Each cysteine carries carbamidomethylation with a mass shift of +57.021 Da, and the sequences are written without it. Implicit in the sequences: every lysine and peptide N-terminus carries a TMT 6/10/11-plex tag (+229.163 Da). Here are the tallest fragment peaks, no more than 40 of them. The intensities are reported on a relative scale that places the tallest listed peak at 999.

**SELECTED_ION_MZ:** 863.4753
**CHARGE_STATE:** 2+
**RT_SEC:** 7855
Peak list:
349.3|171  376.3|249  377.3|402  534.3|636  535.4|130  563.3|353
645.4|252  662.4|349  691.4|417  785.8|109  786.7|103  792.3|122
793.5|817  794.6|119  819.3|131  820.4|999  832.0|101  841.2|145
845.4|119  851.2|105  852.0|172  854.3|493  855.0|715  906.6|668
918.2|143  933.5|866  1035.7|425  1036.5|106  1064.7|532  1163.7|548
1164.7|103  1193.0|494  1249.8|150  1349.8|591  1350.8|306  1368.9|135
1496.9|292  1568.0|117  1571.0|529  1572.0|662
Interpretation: FWQEIMQGTK - very high
Modified residues: only the fixed ones; Monoisotopic mass: 1724.9326 Da; Precursor error: +2.0 ppm; Explained intensity: 69%; Bond coverage: 9 of 9; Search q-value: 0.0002; Protein's organism: Paratrimastix pyriformis
Peak annotations: {"y1": 376.3, "y3": 534.3, "y4": 662.4, "y5": 793.5, "y6": 906.6, "y7": 1035.7, "y8": 1163.7, "y9": 1349.8, "b1": 377.3, "b2": 563.3, "b3": 691.4, "b4": 820.4, "b5": 933.5, "b6": 1064.7, "b8": 1249.8, "y4-17": 645.4, "a1": 349.3, "a4": 792.3, "precursor-18^2+": 855.0, "y5 iso1": 794.6, "y7 iso1": 1036.5, "y8 iso1": 1164.7}

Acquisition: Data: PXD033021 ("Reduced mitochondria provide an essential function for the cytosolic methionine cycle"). The sample was sourced from Paratrimastix pyriformis. Experimental condition: material: cells; tmt channels: differential centrifugation subcellular fractions (LOPIT). Digestion enzyme: trypsin. The fragmentation method was CID, and the measurements were made on Orbitrap Fusion. Low-resolution MS/MS; allow 0.5 m/z on fragment masses.